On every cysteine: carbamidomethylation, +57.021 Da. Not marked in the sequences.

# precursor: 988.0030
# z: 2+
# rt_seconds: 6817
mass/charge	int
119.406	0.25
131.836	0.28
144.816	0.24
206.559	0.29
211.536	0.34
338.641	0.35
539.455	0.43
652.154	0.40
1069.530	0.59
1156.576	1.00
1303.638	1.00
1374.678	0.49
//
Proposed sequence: IGIGM[Oxidation]LAFSPDSYFLATR (60%)
Precursor neutral mass: 1973.991 Da
Matched peaks:
- y10, 1156.576
- y11, 1303.638
- y9, 1069.530
- y12, 1374.678

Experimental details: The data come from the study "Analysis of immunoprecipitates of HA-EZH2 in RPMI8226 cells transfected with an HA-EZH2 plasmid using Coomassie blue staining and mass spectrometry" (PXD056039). The biological source of the sample is Homo sapiens. Enzyme: trypsin. Recorded with HCD fragmentation (instrument: LTQ Orbitrap).